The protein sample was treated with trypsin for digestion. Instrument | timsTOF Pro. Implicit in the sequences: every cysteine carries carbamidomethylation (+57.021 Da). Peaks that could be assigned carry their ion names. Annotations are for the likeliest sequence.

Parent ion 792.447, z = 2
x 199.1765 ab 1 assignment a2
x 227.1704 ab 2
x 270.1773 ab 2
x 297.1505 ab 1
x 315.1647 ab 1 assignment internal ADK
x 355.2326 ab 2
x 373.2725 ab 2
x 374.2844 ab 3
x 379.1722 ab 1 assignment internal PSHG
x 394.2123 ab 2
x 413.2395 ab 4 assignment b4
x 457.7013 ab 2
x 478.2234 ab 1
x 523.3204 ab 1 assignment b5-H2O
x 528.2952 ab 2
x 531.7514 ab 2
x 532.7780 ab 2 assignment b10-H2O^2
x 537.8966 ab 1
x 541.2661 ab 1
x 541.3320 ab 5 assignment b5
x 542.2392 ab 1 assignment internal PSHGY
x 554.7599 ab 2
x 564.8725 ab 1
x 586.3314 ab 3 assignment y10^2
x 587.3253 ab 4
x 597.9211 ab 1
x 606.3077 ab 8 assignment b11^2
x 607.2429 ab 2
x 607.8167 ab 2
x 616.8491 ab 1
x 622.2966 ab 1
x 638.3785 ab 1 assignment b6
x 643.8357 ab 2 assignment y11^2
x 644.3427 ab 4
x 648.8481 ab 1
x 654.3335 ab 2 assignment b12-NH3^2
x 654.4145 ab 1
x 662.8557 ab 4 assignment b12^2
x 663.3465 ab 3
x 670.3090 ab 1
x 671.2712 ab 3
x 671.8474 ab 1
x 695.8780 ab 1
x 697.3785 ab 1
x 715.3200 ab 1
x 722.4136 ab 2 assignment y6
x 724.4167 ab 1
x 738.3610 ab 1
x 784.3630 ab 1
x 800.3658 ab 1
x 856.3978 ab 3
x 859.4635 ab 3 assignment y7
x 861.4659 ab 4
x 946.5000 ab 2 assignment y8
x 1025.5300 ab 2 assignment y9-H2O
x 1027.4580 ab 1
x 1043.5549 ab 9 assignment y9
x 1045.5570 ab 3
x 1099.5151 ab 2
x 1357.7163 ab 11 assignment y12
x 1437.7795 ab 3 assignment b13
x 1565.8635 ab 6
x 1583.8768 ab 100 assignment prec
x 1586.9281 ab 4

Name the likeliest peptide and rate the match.
LIADKPSHGYELIK
Match confidence: 99%
Other candidates: none found

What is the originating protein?
PadR-family transcriptional regulator (CCNA_03805, A0A0H3CG28), residues 57 to 70.

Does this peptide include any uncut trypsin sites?
None.

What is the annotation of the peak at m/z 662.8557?
m/z 662.8557 is assigned as b12^2, that is, the first 12 residues (LIADKPSHGYEL), charge 2+.